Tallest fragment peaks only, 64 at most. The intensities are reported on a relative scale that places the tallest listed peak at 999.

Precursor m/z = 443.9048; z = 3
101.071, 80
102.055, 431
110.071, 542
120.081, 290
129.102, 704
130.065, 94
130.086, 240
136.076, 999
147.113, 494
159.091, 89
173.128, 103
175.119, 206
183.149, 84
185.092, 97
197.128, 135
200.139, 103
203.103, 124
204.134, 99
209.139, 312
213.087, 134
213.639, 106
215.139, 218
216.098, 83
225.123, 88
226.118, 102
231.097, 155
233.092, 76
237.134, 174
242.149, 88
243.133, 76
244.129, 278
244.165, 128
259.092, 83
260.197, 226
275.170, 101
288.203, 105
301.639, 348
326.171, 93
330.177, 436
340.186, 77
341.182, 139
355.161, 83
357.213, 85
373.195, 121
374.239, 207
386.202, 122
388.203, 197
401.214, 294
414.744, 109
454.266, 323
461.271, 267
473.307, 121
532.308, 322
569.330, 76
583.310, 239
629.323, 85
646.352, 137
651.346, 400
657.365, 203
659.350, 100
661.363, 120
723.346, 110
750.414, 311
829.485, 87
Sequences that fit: {"KDPLETNASNLK": 0.99}
Modified residues: none
Elemental formula: C56H96N16O21
Theoretical neutral mass: 1328.6936 Da
Order taken from the database: K1-D2
Assigned peaks:
- 147.113: y1
- 260.197: y2
- 374.239: y3
- 461.271: y4
- 532.308: y5
- 646.352: y6
- 244.129: b2
- 341.182: b3
- 454.266: b4
- 583.310: b5
- 129.102: y1-H2O
- 130.086: y1-NH3
- 357.213: y3-NH3
- 629.323: y6-NH3
- 226.118: b2-H2O
- 326.171: internal DPL
- 340.186: internal PLE
- 386.202: internal ASNL
- 102.055: imm(E)

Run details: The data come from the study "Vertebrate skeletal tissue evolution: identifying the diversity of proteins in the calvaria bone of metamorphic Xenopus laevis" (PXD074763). Derived from Xenopus laevis. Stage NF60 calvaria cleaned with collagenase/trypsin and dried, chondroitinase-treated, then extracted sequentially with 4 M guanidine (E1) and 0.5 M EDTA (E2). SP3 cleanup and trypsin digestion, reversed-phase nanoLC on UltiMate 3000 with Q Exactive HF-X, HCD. Protease for the digest: trypsin. The peptide ions were fragmented by HCD; the mass spectrometer was Q Exactive HF-X.